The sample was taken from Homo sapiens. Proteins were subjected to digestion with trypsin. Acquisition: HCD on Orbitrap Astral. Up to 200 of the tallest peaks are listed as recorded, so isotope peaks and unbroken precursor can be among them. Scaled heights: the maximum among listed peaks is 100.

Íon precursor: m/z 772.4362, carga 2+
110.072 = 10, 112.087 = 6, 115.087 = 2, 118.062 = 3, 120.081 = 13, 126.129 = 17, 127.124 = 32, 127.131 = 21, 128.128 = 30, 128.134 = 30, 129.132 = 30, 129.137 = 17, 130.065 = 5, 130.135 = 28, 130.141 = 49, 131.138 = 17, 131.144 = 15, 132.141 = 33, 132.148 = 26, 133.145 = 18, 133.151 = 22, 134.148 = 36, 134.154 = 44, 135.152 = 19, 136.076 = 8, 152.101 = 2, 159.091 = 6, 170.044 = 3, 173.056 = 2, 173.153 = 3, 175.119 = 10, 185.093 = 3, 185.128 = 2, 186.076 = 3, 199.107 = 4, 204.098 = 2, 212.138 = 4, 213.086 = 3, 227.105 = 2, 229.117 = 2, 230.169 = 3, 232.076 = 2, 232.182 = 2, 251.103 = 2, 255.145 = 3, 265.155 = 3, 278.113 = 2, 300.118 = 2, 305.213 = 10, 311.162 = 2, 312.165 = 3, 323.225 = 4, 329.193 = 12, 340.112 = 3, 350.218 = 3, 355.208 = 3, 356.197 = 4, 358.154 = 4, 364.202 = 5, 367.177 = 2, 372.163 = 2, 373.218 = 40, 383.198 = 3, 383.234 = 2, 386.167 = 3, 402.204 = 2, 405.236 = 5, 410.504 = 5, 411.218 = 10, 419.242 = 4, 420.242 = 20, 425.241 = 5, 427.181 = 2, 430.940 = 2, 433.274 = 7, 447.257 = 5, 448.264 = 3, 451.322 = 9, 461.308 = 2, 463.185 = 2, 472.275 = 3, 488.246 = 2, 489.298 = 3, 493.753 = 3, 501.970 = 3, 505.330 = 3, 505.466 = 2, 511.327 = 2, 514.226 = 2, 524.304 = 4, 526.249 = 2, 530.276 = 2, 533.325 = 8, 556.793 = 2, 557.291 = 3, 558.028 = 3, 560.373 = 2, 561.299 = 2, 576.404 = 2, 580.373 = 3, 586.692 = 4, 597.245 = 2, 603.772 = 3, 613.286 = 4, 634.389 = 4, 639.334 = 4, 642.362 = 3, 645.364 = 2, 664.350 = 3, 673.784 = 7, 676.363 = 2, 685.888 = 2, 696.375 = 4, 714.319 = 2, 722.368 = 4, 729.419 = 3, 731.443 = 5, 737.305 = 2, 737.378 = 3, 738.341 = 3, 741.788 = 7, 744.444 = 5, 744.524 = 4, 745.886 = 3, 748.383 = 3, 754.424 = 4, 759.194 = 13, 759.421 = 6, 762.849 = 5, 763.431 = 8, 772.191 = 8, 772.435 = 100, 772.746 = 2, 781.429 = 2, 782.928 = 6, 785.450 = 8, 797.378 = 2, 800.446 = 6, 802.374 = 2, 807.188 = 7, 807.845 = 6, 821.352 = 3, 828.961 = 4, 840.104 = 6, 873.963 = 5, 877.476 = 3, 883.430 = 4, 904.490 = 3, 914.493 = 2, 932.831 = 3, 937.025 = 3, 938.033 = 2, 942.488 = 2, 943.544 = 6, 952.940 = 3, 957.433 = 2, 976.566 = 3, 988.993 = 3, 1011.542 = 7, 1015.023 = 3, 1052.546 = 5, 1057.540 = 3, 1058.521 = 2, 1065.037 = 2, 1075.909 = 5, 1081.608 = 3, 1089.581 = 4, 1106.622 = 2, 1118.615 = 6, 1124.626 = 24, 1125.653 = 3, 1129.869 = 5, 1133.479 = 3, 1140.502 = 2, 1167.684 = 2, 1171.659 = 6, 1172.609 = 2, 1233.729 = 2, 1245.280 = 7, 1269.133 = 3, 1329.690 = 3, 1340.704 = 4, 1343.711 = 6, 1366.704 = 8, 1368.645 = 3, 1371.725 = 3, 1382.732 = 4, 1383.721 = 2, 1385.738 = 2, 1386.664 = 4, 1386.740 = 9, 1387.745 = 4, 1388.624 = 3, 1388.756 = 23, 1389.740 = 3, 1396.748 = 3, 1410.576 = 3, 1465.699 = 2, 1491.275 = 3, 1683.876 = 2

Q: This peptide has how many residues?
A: The peptide has 11 residues.

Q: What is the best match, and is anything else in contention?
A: [+304.2071]-DLPELALDTPR
Probability correct: 0.99

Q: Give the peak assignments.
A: {"112.087": "Imm-R-NH3", "126.129": "reporter", "127.124": "reporter", "127.131": "reporter", "128.128": "reporter", "128.134": "reporter", "129.132": "reporter", "129.137": "reporter", "130.135": "reporter", "130.141": "reporter", "131.138": "reporter", "131.144": "reporter", "132.141": "reporter", "132.148": "reporter", "133.145": "reporter", "133.151": "reporter", "134.148": "reporter", "134.154": "reporter", "135.152": "reporter", "175.119": "y1", "255.145": "y2-NH3", "305.213": "whole tag", "355.208": "y3-H2O", "356.197": "y3-NH3", "373.218": "y3", "420.242": "b1", "488.246": "y4", "505.330": "a2", "524.304": "PELAL internal", "533.325": "b2", "639.334": "PELALD internal", "759.421": "b4", "763.431": "p-H2O++", "772.435": "p++", "785.450": "y7", "914.493": "y8", "943.544": "b6", "1011.542": "y9", "1106.622": "y10-H2O", "1124.626": "y10", "1171.659": "b8"}

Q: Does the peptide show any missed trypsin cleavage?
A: No missed sites.

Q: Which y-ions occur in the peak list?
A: y1, y3, y4, y7, y8, y9 and y10.